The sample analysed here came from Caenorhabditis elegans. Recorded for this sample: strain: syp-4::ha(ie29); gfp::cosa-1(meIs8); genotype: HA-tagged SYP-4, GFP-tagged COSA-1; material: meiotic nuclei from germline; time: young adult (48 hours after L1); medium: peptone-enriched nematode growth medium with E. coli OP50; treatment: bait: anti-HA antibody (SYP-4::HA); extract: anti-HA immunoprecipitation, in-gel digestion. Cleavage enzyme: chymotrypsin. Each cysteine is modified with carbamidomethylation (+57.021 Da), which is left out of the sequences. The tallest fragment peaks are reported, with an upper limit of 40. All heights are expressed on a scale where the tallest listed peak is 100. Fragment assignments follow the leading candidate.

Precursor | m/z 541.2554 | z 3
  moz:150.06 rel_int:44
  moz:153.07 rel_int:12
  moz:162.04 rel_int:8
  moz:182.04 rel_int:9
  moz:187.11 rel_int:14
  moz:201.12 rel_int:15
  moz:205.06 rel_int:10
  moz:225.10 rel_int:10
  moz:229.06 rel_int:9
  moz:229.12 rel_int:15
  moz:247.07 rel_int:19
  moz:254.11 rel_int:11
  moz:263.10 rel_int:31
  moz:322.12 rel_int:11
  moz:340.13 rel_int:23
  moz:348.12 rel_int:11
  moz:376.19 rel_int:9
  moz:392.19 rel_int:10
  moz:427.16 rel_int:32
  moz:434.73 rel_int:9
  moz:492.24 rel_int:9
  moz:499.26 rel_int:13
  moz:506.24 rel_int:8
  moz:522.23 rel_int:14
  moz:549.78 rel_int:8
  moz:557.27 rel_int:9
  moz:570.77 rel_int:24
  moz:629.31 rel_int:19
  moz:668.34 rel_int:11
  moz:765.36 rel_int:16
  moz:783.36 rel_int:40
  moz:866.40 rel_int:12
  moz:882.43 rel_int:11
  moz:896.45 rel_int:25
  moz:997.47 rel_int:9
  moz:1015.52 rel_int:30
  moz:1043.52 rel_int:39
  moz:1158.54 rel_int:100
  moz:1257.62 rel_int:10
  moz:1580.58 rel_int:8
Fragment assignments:
150.06  y1
340.13  b3
427.16  b4
668.34  b6
783.36  b7
392.19  b7 2+
896.45  b8
1043.52  b9
1158.54  b10
1257.62  b11
629.31  b11 2+
247.07  y2-NH3
348.12  y3-NH3
322.12  b3-H2O
522.23  b5-H2O
765.36  b7-H2O
570.77  b10-H2O 2+
1015.52  a9
201.12  int SL
225.10  int SH
229.12  int DI
263.10  int FD
376.19  int DIF
Shortlist:
1) DSHSLKDIFDVTNM [99%]
Mods: none
Calculated mass: 1620.7454 Da
Error: -0.6 ppm
Matched intensity: 77%
Bonds covered: 9 of 13
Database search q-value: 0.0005
Protein: ATP-dependent RNA helicase (B0511.6, O61815)
Species: Caenorhabditis elegans
Neutral mass: 1620.744 Da
Residues the ladder does not order: D1-H3, L5-K6, T12-N13